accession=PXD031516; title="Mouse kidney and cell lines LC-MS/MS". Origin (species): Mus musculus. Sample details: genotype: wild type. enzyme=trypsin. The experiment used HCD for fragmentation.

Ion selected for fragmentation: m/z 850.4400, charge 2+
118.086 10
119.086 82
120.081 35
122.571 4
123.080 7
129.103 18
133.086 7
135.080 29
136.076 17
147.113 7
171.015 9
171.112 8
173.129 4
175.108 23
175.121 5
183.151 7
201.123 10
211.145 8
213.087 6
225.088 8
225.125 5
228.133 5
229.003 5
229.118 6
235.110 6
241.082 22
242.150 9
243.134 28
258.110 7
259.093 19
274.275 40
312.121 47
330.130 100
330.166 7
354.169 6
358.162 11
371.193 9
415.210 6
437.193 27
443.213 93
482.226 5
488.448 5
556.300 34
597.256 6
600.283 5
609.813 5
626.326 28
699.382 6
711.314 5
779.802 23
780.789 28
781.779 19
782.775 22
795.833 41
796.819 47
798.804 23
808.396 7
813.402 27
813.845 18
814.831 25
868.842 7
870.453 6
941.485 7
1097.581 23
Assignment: [+27.9949]-ETALLQELEDLELGV - good, 90%
Mods: formylation on the N-terminus; Formula: C74H122N16O29; Explained intensity: 33%; Backbone bonds with an ion: 7 of 14; Source protein: Eukaryotic translation initiation factor 2A (Eif2a, Q8BJW6); Position in protein: 567-581; Taxon: Mus musculus; Neutral mass: 1698.865 Da
Fragment matches: 118.086 [y1], 175.108 [y2], 241.082 [b2-18], 259.093 [b2], 312.121 [b3-18], 330.130 [b3], 358.162 [int LED], 371.193 [int LQE], 443.213 [b4], 556.300 [b5], 813.402 [b7]